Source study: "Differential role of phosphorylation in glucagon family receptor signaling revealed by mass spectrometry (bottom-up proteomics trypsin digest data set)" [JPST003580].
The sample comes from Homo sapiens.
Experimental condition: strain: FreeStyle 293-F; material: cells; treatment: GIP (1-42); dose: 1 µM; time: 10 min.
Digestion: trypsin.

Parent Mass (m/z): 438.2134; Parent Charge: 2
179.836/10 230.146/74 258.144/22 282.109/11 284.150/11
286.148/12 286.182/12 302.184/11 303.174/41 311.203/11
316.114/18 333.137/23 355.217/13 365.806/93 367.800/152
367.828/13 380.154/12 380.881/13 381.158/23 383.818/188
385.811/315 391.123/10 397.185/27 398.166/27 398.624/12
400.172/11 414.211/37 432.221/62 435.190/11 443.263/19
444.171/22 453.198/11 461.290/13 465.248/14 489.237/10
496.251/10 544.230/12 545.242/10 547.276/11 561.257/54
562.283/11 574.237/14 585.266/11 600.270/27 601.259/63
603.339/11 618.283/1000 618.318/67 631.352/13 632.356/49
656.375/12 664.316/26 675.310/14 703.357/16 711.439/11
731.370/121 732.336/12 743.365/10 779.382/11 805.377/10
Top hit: (+57.02)-SLGEEQR
Match confidence: 85%
Other possibilities: another sequence or form, probability 15%
Modified residues: carbamidomethylation on the N-terminus
Molecular formula: C34H58N12O15
Calculated mass: 874.4145 Da
Mass error: -2.5 ppm
Explained intensity: 53%
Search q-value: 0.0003
Order not shown by the fragments: Q6-R7
Peak assignments: 230.146 = a2, 258.144 = b2, 286.148 = y2-NH3, 303.174 = y2, 316.114 = int. GEE, 414.211 = y3-H2O, 432.221 = y3, 444.171 = int. GEEQ, 544.230 = y4-NH3, 561.257 = y4, 600.270 = y5-H2O, 601.259 = y5-NH3, 618.283 = y5, 731.370 = y6